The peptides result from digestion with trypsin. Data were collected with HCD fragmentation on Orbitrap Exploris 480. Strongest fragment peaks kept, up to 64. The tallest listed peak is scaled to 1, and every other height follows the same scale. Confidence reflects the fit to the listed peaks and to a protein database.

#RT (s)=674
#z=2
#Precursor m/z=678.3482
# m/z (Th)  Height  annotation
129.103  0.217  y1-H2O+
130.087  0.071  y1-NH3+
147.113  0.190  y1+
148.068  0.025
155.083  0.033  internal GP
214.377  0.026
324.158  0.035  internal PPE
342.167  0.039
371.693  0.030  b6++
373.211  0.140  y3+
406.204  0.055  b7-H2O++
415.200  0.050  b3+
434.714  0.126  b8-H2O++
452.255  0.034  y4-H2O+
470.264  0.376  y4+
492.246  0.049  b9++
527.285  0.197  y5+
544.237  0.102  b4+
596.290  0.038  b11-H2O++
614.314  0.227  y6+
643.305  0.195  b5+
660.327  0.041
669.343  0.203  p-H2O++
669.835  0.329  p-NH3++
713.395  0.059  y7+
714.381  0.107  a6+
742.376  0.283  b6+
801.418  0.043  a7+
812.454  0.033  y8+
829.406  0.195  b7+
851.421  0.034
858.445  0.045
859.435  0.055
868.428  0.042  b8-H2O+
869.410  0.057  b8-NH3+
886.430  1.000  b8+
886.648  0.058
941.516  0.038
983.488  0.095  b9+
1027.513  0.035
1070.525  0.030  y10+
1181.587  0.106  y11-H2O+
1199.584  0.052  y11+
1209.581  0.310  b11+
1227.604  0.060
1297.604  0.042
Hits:
#1 REEEVVSGPPEK, probability 99%
Modifications: none | Chemical formula: C57H94N16O22 | Monoisotopic mass: 1354.6729 Da | Precursor mass error: +6.6 ppm | Bonds covered: 10 of 11 | Protein match: Glycine--tRNA ligase beta subunit (glyS, A0A4P6HJZ1) | Residues: 65-76 | Residues whose order the peaks leave open: P10-E11